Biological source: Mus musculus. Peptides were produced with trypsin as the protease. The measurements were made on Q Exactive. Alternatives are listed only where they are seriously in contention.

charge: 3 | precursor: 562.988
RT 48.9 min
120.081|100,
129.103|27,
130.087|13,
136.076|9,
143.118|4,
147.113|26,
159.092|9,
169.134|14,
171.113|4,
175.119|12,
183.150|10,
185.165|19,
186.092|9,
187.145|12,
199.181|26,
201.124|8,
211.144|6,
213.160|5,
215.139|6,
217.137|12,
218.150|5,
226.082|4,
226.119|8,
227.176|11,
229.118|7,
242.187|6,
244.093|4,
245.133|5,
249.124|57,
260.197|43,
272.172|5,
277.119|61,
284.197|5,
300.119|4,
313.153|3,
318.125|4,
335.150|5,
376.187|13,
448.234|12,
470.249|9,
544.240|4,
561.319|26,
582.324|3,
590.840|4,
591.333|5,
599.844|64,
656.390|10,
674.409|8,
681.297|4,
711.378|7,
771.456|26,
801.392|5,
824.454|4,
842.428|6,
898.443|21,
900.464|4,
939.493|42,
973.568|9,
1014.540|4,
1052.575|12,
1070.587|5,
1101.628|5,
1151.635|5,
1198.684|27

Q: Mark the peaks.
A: y1 +K at 147.113, y2 +L at 260.197, y8 at 973.568, y9 +Q at 1101.628, y10 +P at 1198.684, y10 2+ at 599.844, y11 2+ +I at 656.390, b2 +FE at 277.119, b3 +V at 376.187, y1-H2O at 129.103, y1-NH3 at 130.087, y2-H2O at 242.187, y10-H2O 2+ at 590.840, y10-NH3 2+ at 591.333, a2 at 249.124, internal IP-CO at 183.150, internal VI-CO at 185.165, internal SI at 201.124, internal IP at 211.144, internal VI at 213.160, internal PQ at 226.119, internal EV at 229.118, internal PQS at 313.153, immonium F at 120.081

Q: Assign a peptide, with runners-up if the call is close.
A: FEVIPQSIRLEDLK (prob. 99%)

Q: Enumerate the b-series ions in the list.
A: b2 and b3.

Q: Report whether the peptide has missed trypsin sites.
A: The peptide has 1, after R9.

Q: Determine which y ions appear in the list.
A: y1, y2, y8, y9, y10 and y11.

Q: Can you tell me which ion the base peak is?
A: Identity of m/z 120.081: immonium F - the immonium ion of phenylalanine.